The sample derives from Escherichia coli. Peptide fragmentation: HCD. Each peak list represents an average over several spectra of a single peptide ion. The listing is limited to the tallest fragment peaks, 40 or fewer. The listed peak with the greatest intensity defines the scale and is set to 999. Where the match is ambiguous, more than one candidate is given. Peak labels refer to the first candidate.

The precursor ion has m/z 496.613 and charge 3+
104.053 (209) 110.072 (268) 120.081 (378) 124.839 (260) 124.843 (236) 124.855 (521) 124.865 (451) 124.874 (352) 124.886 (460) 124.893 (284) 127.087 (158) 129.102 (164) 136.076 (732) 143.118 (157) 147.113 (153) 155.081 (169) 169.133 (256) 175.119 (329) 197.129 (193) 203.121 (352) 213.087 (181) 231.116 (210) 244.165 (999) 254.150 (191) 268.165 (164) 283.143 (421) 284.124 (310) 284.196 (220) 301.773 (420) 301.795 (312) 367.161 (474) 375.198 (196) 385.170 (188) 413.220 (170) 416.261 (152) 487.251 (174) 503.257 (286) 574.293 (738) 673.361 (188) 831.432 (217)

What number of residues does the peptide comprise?
14 residues.

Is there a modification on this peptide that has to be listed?
No.

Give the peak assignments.
immonium M at 104.05, y1 at 175.12, a2 at 203.12, b2 at 231.12, y3 at 375.20, b4-H2O at 413.22, y4 at 503.26, y5 at 574.29, y6 at 673.36, y8 at 831.43

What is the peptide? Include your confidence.
MVVTILSAVAQAER, 0.99

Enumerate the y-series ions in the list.
y1, y3, y4, y5, y6 and y8.

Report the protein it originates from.
Transposon gamma-delta resolvase (tnpR, P03012), residues 106 to 119.

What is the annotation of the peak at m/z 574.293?
The signal at m/z 574.293 is annotated y5: the last 5 residues (AQAER), charge 1+.

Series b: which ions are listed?
b2.